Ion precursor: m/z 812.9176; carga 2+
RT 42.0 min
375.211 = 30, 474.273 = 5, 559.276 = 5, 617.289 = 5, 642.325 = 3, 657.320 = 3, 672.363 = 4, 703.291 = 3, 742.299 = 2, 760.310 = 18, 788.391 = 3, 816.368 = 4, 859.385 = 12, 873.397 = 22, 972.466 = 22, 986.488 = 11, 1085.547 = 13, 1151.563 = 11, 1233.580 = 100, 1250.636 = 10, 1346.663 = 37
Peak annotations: y11 = 1151.563, y12 = 1250.636, b4 = 474.273, b8 = 788.391, b12 = 1233.580, b12^2+ = 617.289, b13 = 1346.663, b7-NH3 = 642.325
Best hit: NFLVGGAEKDSDIIF [90%]
Mods: none; Calculated monoisotopic mass: 1623.8144 Da; Mass error: +3.8 ppm; Backbone bonds with an ion: 5 of 14; Source protein: V-type proton ATPase subunit D (VHA-D, Q9XGM1); Precursor neutral mass: 1623.821 Da

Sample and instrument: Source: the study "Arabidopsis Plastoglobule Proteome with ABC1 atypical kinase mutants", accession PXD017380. Sample source (organism): Arabidopsis thaliana. The peptides result from digestion with trypsin. Which instrument? Q Exactive.